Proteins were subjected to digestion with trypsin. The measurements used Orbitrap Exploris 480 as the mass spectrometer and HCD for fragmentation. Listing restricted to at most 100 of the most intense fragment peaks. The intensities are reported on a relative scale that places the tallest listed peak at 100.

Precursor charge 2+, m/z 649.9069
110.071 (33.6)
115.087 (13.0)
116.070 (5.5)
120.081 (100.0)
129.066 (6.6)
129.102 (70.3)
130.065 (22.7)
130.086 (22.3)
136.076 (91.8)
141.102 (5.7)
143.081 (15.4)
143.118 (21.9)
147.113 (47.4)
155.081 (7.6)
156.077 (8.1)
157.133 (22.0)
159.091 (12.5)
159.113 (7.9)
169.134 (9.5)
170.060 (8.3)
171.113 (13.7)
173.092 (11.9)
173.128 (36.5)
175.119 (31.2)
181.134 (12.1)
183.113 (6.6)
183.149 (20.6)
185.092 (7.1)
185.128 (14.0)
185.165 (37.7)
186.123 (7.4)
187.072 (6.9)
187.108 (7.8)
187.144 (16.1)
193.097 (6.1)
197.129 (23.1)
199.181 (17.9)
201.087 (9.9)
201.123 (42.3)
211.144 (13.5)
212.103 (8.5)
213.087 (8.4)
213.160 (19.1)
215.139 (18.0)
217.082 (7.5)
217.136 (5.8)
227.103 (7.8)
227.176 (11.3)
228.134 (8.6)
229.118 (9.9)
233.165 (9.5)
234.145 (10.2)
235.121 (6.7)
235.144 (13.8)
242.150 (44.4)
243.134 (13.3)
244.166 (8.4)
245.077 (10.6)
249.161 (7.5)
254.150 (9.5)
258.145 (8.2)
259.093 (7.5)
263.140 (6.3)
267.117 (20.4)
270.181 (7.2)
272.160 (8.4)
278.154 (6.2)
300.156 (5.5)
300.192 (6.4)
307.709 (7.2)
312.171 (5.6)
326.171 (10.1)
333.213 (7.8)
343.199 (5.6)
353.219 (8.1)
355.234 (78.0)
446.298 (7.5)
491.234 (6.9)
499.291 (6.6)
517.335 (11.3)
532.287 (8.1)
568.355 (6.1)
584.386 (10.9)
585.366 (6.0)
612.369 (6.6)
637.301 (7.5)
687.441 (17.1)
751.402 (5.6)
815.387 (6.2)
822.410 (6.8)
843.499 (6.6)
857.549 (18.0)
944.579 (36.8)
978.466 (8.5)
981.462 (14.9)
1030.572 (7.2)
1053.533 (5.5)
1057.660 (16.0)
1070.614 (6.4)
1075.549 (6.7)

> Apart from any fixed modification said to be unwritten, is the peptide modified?
No, none.

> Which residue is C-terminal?
K = lysine.

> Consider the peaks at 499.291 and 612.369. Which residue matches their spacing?
Delta = 113.078; match: leucine or isoleucine (L/I) (residue mass 113.084).

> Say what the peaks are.
147.113 y(1), 234.145 y(2), 333.213 y(3), 446.298 y(4), 517.335 y(5), 687.441 y(7), 857.549 y(9), 944.579 y(10), 1057.660 y(11), 143.081 b(2), 242.150 b(3), 355.234 b(4), 499.291 b(6), 612.369 b(7), 129.102 y(1)-H2O, 130.086 y(1)-NH3, 115.087 a(2), 228.134 internal GLG, 258.145 internal LSG, 300.192 internal VLS

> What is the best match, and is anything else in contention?
AAVLSGLGIALVSK
Assignment confidence: confident, 99%